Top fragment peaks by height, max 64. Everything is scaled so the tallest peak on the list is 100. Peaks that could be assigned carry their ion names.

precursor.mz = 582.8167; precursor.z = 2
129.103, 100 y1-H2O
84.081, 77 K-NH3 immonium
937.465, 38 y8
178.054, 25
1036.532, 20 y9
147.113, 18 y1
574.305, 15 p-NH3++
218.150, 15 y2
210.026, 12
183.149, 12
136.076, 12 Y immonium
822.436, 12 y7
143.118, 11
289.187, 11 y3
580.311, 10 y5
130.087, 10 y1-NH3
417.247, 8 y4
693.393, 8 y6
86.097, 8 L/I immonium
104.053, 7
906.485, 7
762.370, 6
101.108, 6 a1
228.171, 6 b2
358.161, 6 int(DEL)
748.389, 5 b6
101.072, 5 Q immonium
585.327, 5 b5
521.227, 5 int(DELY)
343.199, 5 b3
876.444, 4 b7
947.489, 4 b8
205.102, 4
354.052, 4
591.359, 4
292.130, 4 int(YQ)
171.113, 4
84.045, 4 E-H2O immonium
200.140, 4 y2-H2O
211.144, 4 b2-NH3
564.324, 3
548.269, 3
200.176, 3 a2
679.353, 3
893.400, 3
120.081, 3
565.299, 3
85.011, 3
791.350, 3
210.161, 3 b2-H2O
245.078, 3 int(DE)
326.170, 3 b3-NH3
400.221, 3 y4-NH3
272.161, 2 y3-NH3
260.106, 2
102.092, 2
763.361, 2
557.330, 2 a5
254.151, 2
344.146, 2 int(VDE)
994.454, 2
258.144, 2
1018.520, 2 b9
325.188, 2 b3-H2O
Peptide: KVDELYQAAK - very high
Modifications: none
Chemical formula: C52H85N13O17
Mass error: +0.2 ppm
Explained intensity: 77%
Backbone bonds with an ion: 9 of 9
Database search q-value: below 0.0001
Organism: Staphylococcus aureus
Neutral mass: 1163.619 Da
Residues whose order the peaks leave open: none

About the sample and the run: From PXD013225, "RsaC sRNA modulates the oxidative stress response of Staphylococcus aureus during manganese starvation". Sample origin: Staphylococcus aureus. Cytoplasmic protein extracts from cells grown 6 h, trypsin digestion, label-free spectral count nanoLC-MS/MS (TripleTOF 5600 or Q Exactive), in triplicate. The peptides result from digestion with trypsin.